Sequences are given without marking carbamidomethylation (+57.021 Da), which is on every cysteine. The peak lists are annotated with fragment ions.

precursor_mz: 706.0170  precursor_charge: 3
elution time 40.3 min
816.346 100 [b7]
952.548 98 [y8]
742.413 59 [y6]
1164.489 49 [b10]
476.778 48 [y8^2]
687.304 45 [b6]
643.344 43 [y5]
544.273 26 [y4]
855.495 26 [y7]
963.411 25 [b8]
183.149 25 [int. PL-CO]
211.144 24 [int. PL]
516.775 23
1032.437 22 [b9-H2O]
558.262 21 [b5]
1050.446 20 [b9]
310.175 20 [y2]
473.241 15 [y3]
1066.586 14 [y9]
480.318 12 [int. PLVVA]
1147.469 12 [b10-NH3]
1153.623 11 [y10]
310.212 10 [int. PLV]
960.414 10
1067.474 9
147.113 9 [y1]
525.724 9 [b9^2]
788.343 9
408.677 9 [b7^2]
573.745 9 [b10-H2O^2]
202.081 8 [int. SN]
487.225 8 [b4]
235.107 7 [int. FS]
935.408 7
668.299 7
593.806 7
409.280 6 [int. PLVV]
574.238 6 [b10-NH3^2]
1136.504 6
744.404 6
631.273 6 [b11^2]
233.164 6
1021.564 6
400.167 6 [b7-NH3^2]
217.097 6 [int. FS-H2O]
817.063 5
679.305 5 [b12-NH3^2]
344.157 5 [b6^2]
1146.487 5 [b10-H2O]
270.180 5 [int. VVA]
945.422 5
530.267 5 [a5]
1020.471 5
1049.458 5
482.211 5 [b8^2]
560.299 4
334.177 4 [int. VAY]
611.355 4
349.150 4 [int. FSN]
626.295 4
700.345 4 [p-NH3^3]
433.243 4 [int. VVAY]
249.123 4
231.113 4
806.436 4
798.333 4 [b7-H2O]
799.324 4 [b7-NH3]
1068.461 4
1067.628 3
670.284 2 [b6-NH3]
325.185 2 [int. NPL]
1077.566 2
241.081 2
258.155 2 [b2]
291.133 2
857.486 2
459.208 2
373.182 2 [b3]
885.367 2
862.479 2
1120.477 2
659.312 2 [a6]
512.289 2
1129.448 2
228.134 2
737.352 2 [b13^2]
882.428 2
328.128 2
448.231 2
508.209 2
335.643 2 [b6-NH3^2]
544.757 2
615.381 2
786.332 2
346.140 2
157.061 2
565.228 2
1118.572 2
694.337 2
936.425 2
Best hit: TRDNAEEFSNPLVVAYYK
P(correct): 0.99
Mods: none | Error: +0.9 ppm | Measured neutral mass: 2115.029 Da | Stretches of unproven order: T1-R2

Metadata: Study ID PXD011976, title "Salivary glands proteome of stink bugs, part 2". The sample material stems from Nezara viridula. Recorded for this sample: material: salivary glands; sex and stage: mature female; extract: soluble protein extract, trypsin digest. Enzymatic digestion was performed using trypsin. Run on Q Exactive Plus.